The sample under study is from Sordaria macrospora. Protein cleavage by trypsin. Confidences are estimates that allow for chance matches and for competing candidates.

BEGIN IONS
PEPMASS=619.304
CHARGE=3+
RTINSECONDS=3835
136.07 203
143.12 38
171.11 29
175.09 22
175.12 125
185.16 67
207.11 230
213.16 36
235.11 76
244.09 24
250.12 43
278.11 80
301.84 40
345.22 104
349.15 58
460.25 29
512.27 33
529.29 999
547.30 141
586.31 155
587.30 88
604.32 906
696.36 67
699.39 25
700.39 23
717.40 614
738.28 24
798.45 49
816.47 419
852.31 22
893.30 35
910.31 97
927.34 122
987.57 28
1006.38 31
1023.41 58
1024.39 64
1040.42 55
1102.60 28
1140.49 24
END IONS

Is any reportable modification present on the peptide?
Yes - oxidation on W13.

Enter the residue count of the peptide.
Peptide length = 16 residues.

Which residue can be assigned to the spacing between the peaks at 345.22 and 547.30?
The two peaks differ by 202.08; this matches tryptophan (W) with oxidation, residue mass 202.07.

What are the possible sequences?
AYNYNEDGIVLGW(ox)GLR
Certainty: high
Other contenders: none close

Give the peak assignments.
mz,ion
143.12,int. GI-CO
171.11,int. GI
175.12,y1
185.16,int. IV-CO
207.11,a2
213.16,int. IV
235.11,b2
244.09,int. NE
250.12,int. YN-CO
278.11,int. YN
345.22,y3
349.15,b3
529.29,y4-H2O
547.30,y4
604.32,y5
717.40,y6
738.28,b6-NH3
816.47,y7
852.31,b7-H2O
910.31,b8-NH3
927.34,b8
1023.41,b9-NH3
1040.42,b9